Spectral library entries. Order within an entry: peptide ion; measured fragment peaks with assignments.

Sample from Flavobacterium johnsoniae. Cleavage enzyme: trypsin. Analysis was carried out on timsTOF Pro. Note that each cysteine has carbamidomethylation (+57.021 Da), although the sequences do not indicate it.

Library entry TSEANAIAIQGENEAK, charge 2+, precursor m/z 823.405
1645.804 (100) [prec] 959.476 (92) [y9] 574.246 (52) [b6]
647.297 (44) [y6] 775.355 (39) [y7] 888.438 (38) [y8]
1072.556 (37) [y10] 556.225 (34) 687.329 (25) [b7]
1628.792 (24) 1144.597 (13) 758.369 (12) [b8]
1328.692 (10) [y13] 871.455 (10) [b9] 630.290 (9)
758.343 (9) 1258.636 (9) 645.297 (8)
430.159 (7) 642.321 (7) 1257.620 (7) [y12]
590.769 (6) 558.216 (6) 855.444 (6)
740.339 (6) 1146.612 (6) 708.773 (6)
740.367 (5) 389.162 (5) [b4] 788.363 (5)
764.370 (5) [y15-NH3^2] 775.333 (5) 660.330 (5)
659.331 (5) [a7] 654.331 (5) 720.354 (5) [y14-H2O^2]
288.115 (4) 347.230 (4) 484.237 (4)
825.902 (4) 749.843 (4) 218.147 (4) [y2]
696.337 (4) 302.121 (4) 284.121 (4)
774.309 (4) 299.169 (4) [int NAI] 619.250 (4)
523.246 (4) 696.671 (4) 786.358 (4)
290.132 (4) [a3] 301.120 (4) 853.391 (4)
503.208 (4) [b5] 539.209 (4) 569.257 (4)
670.330 (4) 730.372 (4) [a8] 665.346 (4)
729.807 (3) 485.202 (3) [b5-H2O] 821.412 (3)
672.328 (3)
Match confidence: 0.99

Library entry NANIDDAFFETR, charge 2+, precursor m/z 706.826
1000.439 (100) [y8] 885.410 (45) [y7] 283.096 (35)
283.104 (30) [b3-NH3] 369.186 (25) 410.235 (22)
549.810 (21) 700.338 (20) 405.196 (20)
676.828 (19) 228.128 (18) 415.199 (17)
488.280 (17) 878.458 (17) 612.276 (16)
654.829 (16) 474.267 (16) 592.247 (16)
682.318 (16) [y5-NH3] 552.274 (15) [y4] 709.317 (15)
975.486 (15) 388.188 (14) [y3-NH3] 539.216 (14)
1114.536 (14) 517.196 (13) 609.211 (13)
699.336 (13) [y5] 1113.516 (13) [y9] 541.222 (12)
480.762 (12) 413.217 (12) [b4] 843.354 (12) [b8-H2O]
1001.478 (11) 1227.567 (11) [y10] 229.124 (11)
406.210 (10) 455.182 (10) 517.250 (10)
585.201 (10) 608.266 (10) 1111.546 (10)
1229.588 (10) 691.244 (9) 908.457 (9)
441.160 (9) 716.382 (9) 552.624 (9)
753.368 (9) [y6-NH3] 767.350 (9) 642.280 (8)
1004.457 (8) 1004.813 (8) 1160.652 (7)
1209.547 (7) [y10-H2O] 614.790 (6) 818.451 (6)
769.549 (5) 555.524 (4) 1238.510 (4) [b11]
Match confidence: 0.99